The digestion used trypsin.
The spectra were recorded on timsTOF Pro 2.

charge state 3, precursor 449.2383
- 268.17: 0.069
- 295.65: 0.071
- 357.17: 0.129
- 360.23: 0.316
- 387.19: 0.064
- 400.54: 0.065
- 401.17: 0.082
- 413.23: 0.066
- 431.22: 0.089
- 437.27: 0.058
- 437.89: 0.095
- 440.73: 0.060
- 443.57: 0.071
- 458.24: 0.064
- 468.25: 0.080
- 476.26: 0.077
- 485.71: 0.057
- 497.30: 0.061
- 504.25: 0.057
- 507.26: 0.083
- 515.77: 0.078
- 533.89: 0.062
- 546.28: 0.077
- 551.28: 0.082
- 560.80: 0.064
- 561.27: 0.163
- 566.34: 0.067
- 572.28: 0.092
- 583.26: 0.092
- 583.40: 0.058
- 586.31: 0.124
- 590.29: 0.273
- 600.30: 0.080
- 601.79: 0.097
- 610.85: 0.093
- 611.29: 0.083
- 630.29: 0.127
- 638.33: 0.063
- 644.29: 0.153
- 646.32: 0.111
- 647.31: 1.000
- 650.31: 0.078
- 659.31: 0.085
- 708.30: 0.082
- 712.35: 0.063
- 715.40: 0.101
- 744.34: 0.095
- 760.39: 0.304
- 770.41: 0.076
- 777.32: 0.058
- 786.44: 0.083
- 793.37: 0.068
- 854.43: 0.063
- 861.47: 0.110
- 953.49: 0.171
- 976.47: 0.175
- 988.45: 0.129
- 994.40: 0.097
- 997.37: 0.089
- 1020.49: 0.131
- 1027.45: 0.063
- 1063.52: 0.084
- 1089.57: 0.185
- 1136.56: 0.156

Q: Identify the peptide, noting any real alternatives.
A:
#1 KQLDTLGN[Deamidated]DKGR	95%

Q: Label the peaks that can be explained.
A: 360.23: y(3); 590.29: y(5); 295.65: y(5)++; 647.31: y(6); 760.39: y(7); 431.22: y(8)++; 976.47: y(9); 1089.57: y(10); 586.31: b(5); 458.24: y(4)-NH3; 572.28: y(5)-H2O; 630.29: y(6)-NH3; 600.30: y(11)-H2O++; 468.25: b(4)-NH3; 854.43: b(8)-NH3; 443.57: parent-NH3+++; 357.17: QLD internal

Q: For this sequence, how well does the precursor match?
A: Theoretical m/z 449.2405; mass error -5.0 ppm.

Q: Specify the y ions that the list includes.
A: y3, y5, y6, y7, y8, y9 and y10.

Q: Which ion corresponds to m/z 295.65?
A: m/z: 295.65 | Ion: y(5)++ | Description: the last 5 residues (NDKGR), charge 2+